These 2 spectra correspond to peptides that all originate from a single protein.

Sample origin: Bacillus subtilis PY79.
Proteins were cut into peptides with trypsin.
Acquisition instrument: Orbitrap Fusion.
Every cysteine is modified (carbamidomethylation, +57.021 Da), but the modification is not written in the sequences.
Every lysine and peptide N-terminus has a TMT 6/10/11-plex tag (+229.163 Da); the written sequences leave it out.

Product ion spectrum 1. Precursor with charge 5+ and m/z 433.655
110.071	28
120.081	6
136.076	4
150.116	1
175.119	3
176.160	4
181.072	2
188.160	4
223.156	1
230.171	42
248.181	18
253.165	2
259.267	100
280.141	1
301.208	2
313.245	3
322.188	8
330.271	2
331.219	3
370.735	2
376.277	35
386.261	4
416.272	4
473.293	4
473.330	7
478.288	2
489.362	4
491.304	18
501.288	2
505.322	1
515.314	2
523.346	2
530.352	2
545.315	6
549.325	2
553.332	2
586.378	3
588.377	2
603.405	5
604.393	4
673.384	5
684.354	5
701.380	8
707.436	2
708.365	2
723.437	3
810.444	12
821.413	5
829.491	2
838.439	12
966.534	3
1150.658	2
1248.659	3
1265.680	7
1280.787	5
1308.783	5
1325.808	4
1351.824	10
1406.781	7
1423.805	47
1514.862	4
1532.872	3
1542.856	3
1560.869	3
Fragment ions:
376.277: y1
491.304: y2
604.393: y3
515.314: b2
701.380: b4
838.439: b5
1308.783: b7
1423.805: b8
1560.869: b9
473.293: y2-H2O
586.378: y3-H2O
723.437: y4-H2O
684.354: b4-NH3
821.413: b5-NH3
1406.781: b8-NH3
1542.856: b9-H2O
331.219: a1
673.384: a4
810.444: a5
1280.787: a7
1532.872: a9
110.071: immonium H
230.171: intact tag
Leading candidate: ERGEHIKN(+0.98)HLDK
Confidence in the match: 0.98

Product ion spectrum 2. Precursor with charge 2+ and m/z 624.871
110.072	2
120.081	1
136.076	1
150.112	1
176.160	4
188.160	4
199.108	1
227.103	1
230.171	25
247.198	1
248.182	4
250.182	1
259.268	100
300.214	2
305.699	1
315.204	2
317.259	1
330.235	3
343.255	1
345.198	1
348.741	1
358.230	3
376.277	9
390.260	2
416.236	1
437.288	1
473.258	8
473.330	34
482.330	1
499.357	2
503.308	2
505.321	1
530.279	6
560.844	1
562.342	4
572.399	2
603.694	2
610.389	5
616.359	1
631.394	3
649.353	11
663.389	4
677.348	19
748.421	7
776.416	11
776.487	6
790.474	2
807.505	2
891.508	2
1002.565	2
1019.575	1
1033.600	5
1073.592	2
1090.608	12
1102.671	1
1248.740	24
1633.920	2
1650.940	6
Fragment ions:
376.277: y1
473.330: y2
572.399: y3
776.487: y5
891.508: y6
358.230: b1
473.258: b2
530.279: b3
677.348: b4
776.416: b5
330.235: a1
649.353: a4
748.421: a5
616.359: parent-NH3++
1248.740: parent
120.081: immonium F
230.171: intact tag
Leading candidate: QN(+0.98)GFVPK
Confidence in the match: 0.99

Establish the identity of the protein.
Uncharacterized protein YckD (yckD, P42402).

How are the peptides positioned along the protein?
ERGEHIKNHLDK (74-85), QNGFVPK (92-98).

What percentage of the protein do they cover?
Coverage by residue: 19 of 110 (17%).